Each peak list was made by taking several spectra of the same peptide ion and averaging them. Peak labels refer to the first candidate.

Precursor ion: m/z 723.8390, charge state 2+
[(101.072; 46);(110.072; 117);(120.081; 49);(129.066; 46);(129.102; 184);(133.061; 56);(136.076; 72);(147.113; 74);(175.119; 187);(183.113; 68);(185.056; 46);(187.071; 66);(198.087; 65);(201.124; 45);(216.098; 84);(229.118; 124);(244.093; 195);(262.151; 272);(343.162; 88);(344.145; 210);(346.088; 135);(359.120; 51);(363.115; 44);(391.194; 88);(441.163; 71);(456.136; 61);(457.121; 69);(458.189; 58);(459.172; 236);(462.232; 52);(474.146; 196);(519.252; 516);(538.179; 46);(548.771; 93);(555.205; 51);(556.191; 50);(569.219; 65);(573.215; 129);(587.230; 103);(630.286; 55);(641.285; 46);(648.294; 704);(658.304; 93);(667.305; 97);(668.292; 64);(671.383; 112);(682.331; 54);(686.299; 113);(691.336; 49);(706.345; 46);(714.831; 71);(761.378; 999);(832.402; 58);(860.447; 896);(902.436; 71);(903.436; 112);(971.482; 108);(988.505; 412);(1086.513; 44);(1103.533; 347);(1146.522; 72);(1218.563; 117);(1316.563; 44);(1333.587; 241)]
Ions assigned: 761.38 (y7), 860.45 (y8), 648.29 (y6), 519.25 (y5), 988.51 (y9), 1103.53 (y10), 262.15 (y2), 1333.59 (y12), 459.17 (b4), 344.15 (b3), 474.15 (N[+0.9840]DN[+0.9840]Q internal), 244.09 (N[+0.9840]Q internal), 175.12 (y1), 346.09 (N[+0.9840]DN[+0.9840] internal), 229.12 (b2), 1218.56 (y11), 686.30 (b6), 971.48 (y9-NH3), 587.23 (b5), 658.30 (a6), 343.16 (N[+0.9840]QV internal), 391.19 (y3), 216.10 (N[+0.9840]Q-CO internal), 714.83 (p-H2O(2+)), 441.16 (b4-H2O), 187.07 (EG internal), 569.22 (b5-H2O), 668.29 (b6-H2O), 458.19 (DN[+0.9840]QV internal), 630.29 (y6-H2O), 462.23 (y4), 359.12 (DN[+0.9840]Q internal), 101.07 (imm. Q), 129.07 (GA internal), 201.12 (a2), 1316.56 (y12-NH3), 1086.51 (y10-NH3)
Leading candidate: IN[+0.9840]DN[+0.9840]QVIEGAESR
Estimated probability: 99%
PTMs: deamidation on N2 and deamidation on N4
Chemical formula: C58H95N17O26
Cleavages seen: 12 of 12
Source protein: 2,3,4,5-tetrahydropyridine-2,6-dicarboxylate N-succinyltransferase (dapD, P0A9D8)

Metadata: Source species: Escherichia coli. Method used for fragmentation: HCD.